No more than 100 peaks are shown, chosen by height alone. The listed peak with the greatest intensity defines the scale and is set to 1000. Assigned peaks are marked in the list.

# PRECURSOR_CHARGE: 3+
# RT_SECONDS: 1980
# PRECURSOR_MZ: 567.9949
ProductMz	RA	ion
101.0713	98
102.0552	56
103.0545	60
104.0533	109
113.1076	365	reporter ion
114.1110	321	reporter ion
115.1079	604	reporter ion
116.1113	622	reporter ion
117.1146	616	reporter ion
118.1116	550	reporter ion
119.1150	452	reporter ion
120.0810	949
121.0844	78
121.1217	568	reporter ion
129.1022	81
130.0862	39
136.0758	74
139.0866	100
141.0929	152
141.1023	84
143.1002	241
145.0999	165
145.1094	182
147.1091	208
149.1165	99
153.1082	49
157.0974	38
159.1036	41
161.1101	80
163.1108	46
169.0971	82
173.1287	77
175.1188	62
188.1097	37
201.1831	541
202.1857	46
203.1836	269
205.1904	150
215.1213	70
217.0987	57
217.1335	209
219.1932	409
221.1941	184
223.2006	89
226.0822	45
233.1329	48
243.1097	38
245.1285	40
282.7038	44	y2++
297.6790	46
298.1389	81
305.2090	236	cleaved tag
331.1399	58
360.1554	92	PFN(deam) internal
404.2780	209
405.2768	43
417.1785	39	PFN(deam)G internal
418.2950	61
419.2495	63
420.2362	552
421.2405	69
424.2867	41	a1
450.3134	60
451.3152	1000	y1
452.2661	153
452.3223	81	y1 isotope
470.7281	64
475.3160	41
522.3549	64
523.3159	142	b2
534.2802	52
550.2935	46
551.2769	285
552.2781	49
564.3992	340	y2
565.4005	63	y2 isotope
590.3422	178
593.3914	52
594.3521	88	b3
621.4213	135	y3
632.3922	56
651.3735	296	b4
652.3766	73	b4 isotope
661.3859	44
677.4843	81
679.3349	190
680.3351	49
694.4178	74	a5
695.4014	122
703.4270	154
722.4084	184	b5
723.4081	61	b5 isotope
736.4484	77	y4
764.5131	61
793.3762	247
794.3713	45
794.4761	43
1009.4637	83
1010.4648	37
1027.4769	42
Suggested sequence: (itraq8)-FAAGAPFN(deam)GLK(itraq8)
Estimated confidence: 0.99
Calculated mass: 1700.9711 Da | Error: -4.8 ppm | Intensity explained: 44% | Protein match: 9,9'-di-cis-zeta-carotene desaturase (crtQ, B0JY94) | Stretches of unproven order: F1-A2, P6-F7

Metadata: Organism of origin: Microcystis aeruginosa. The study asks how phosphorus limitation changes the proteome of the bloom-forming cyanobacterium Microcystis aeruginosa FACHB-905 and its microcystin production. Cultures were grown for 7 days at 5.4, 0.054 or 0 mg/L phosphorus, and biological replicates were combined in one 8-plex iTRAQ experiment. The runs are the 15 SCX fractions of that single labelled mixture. The sample: strain: FACHB-905; material: cells; medium: BG-11 with varied phosphorus; time: 7 days; mixed conditions: phosphorus 5.4 mg/L (2 replicates), 0.054 mg/L (3 replicates), 0 mg/L (3 replicates); fraction: SCX fraction 6. Protein digestion was performed with trypsin. Instrument used: Q Exactive HF. Fragmentation used: HCD.